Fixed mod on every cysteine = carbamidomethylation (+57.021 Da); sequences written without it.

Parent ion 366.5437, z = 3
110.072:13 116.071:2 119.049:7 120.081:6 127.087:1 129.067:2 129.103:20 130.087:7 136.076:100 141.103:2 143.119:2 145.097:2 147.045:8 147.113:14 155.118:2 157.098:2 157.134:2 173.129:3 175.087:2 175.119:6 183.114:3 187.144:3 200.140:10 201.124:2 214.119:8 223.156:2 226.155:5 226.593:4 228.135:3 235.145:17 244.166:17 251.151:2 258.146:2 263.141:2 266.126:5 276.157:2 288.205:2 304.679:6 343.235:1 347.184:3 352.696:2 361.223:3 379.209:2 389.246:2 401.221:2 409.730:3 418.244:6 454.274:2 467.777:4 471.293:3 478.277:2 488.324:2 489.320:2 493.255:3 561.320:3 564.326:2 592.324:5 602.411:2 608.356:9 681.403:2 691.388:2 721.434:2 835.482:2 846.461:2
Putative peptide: YVNIHQVPK
Posterior probability: 99%
Modifications: none
Formula: C51H80N14O13
Monoisotopic mass: 1096.6029 Da
From protein: Large ribosomal subunit protein uL5c (RPL5, O04603)
Position in protein: 77-85
Observed mass: 1096.609 Da
Peak labels:
110.072 imm. H
129.103 y(1)-H2O
130.087 y(1)-NH3
136.076 imm. Y
147.113 y(1)
200.140 NI-CO internal
214.119 VN internal
223.156 IH-CO internal
226.155 y(2)-H2O
228.135 NI internal
235.145 a(2)
244.166 y(2)
251.151 IH internal
263.141 b(2)
266.126 HQ internal
304.679 y(5)²⁺
343.235 y(3)
361.223 y(6)²⁺
379.209 IHQ internal
409.730 y(7)-NH3²⁺
418.244 y(7)²⁺
454.274 y(4)-NH3
467.777 y(8)²⁺
471.293 y(4)
478.277 IHQV internal
493.255 NIHQ internal
608.356 y(5)
721.434 y(6)
835.482 y(7)

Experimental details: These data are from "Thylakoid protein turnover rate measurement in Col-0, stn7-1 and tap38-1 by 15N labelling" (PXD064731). The specimen is from Arabidopsis thaliana. The study asks how state transitions affect thylakoid protein turnover in Arabidopsis. In vivo 15N labelling was used to measure turnover rates in wild type Col-0 and in stn7-1 and tap38-1 knockout mutants, which are locked in State I and State II respectively. Only two wild-type runs, at labelling time points T0 and T1, are present here. The sample: strain: Col-0; genotype: wild type; treatment: 15N metabolic labelling. The protease here was trypsin. Acquisition details: instrument Orbitrap Exploris 240, fragmentation HCD.